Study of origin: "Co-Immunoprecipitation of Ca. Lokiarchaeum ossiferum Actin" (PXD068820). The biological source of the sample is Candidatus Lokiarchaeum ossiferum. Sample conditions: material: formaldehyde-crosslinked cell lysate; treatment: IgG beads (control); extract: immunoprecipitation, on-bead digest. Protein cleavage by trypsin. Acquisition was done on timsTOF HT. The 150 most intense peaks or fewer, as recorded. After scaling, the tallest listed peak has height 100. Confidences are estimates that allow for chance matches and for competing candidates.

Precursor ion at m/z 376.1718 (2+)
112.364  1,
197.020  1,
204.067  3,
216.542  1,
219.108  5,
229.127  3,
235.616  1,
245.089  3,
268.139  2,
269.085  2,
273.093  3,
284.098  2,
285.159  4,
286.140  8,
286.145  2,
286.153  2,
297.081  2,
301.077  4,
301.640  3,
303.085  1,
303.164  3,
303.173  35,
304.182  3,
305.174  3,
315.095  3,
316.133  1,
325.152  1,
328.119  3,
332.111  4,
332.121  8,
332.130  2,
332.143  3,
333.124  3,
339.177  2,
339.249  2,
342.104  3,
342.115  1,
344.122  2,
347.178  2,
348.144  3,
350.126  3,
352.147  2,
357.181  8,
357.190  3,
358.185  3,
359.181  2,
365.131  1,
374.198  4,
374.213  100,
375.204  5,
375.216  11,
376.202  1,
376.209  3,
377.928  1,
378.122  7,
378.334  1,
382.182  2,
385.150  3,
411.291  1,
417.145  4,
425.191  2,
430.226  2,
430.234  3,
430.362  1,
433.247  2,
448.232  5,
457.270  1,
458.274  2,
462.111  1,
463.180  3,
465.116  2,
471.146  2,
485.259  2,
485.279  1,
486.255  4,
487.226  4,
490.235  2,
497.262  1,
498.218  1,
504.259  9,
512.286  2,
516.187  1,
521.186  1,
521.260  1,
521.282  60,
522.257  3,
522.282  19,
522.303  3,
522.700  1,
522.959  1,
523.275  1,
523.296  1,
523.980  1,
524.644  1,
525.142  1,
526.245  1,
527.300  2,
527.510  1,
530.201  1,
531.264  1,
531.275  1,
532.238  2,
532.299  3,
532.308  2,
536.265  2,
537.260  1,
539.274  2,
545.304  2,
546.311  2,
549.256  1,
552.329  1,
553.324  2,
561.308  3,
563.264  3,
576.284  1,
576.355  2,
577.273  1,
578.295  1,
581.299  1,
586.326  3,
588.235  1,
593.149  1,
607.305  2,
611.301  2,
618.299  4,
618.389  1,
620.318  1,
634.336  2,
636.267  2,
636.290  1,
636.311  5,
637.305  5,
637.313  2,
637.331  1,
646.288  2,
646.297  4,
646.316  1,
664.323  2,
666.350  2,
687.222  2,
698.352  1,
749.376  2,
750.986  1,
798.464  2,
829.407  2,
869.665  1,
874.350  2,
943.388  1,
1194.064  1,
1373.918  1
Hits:
1) DDFAGAR (90%)
PTMs: none | Formula: C31H46N10O12 | Calculated monoisotopic mass: 750.3297 Da | Error: -0.8 ppm | Explained intensity: 47% | Cleavages seen: 4 of 6
Matched peaks: 229.13 is y2-17, 286.15 is y3-17, 303.17 is y3, 357.19 is y4-17, 374.21 is y4, 375.22 is y4 isotope, 378.12 is b3, 504.26 is y5-17, 521.28 is y5, 522.28 is y5 isotope, 618.30 is y6-18, 636.31 is y6, 637.31 is y6 isotope